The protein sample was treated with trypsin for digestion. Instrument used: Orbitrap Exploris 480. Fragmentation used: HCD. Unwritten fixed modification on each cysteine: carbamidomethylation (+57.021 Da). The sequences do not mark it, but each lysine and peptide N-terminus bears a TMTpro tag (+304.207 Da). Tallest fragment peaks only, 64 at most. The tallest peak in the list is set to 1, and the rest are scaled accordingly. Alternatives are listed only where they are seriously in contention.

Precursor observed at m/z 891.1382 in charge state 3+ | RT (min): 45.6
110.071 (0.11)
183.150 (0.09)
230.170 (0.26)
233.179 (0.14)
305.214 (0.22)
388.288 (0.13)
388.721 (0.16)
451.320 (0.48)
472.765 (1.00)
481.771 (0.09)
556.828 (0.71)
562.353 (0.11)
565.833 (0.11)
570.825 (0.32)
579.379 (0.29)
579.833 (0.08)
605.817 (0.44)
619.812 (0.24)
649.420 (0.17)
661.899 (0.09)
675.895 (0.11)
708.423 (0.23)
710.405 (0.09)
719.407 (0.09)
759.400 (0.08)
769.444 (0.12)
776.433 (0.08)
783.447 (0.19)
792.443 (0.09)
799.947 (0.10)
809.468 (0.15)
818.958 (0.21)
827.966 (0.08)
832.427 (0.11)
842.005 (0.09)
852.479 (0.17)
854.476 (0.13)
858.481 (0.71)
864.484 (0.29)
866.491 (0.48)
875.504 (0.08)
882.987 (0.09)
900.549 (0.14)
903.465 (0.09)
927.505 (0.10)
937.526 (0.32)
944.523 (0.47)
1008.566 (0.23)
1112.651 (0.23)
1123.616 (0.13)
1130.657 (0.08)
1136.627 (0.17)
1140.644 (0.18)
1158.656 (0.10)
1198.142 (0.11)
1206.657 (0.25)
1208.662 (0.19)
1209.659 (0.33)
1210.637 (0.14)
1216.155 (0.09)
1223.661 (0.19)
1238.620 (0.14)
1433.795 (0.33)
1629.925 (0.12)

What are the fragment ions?
y1: 451.320
y2: 579.379
y3: 708.423
y4: 809.468
y5: 866.491
y6: 937.526
y7: 1008.566
y9: 1136.627
y10: 1223.661
y12: 1433.795
y14: 1629.925
b4: 776.433
b4(2+): 388.721
b5: 875.504
b8: 1238.620
b8(2+): 619.812
b13(2+): 832.427
b15(2+): 903.465
y2-NH3: 562.353
y4-NH3: 792.443
b4-NH3: 759.400
b6-H3PO4: 944.523
b6-H3PO4(2+): 472.765
b8-H3PO4: 1140.644
b8-H3PO4(2+): 570.825
b10-H3PO4(2+): 675.895
b11-H3PO4(2+): 719.407
b13-H3PO4(2+): 783.447
b14-H3PO4(2+): 818.958
b15-H3PO4(2+): 854.476
b16-H3PO4(2+): 882.987
precursor-H3PO4(3+): 858.481
intact tag: 305.214

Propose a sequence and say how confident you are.
NNSRVS[+79.9663]PVPLSGAAAGTEQK
Conf.: almost certain